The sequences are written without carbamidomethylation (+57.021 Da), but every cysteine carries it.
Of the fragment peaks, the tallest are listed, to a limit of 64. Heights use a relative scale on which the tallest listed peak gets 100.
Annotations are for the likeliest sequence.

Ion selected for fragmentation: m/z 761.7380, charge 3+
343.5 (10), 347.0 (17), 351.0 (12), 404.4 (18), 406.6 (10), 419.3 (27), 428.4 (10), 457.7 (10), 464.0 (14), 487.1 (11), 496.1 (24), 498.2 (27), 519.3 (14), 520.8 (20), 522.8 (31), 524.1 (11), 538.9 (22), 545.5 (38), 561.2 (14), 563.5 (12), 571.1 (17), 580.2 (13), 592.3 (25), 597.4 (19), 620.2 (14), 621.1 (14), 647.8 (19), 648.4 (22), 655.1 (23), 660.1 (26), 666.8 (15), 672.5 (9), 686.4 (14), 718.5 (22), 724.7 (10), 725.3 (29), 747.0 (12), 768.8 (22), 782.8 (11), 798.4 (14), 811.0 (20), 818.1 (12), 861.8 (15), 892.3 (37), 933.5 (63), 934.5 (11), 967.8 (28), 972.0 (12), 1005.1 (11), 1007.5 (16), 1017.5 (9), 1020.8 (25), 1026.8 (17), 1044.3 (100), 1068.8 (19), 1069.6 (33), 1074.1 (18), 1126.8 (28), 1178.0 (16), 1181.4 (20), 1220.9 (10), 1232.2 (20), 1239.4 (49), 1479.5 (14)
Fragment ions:
351.0,b7++
522.8,y9++
561.2,y4
620.2,b11++
648.4,y5
725.3,b13++
768.8,b14++
861.8,b16++
1044.3,y9
1239.4,b11
Best candidate: GASEKLDVYYLPLSVSDIWK
Match confidence: 90%
Modified residues: none; Molecular formula: C107H163N23O32; Calculated monoisotopic mass: 2282.1835 Da; Error: +3.8 ppm; Measured neutral mass: 2282.192 Da; Stretches of unproven order: G1-D7, V8-L11, P12-L13, D17-K20

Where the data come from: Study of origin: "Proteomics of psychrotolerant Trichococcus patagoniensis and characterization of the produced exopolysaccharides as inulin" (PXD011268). The sample was taken from Trichococcus patagoniensis. The peptides result from digestion with trypsin. The instrument in this experiment was LTQ Orbitrap; ions were fragmented by CID. Fragment tolerance: 0.5 m/z.